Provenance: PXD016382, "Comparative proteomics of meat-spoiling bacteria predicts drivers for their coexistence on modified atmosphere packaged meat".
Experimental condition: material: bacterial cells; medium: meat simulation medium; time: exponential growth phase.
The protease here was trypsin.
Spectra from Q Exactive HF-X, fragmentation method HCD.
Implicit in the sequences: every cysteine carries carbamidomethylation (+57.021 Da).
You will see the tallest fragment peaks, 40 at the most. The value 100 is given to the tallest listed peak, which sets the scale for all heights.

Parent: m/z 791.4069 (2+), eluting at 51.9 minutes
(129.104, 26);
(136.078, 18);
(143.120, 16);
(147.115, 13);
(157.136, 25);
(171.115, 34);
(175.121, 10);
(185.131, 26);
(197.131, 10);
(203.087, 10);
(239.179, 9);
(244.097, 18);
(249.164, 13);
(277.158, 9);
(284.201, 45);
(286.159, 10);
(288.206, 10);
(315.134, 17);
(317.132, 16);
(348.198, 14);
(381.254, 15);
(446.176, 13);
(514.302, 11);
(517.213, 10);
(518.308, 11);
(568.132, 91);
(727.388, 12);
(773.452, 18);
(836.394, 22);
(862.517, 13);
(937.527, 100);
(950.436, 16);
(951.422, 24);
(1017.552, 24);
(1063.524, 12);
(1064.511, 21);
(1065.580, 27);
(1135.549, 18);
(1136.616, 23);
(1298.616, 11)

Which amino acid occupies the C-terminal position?
Residue: arginine (R).

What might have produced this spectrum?
MANEAQPIFYEIR [fairly high, 90%]

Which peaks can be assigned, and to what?
937.53 y7, 1065.58 y8, 1136.62 y9, 136.08 imm(Y), 315.13 internal ANE, 317.13 b3, 446.18 b4, 727.39 y5, 175.12 y1, 288.21 y2, 203.09 b2, 517.21 b5

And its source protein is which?
ABC transporter ATP-binding protein/permease (MX635_13065, A0AAW8RE81, Carnobacterium divergens), residues 176 to 188 (shared; other genes: 1).

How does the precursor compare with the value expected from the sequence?
The expected m/z is 791.3901, making the error +21.2 ppm.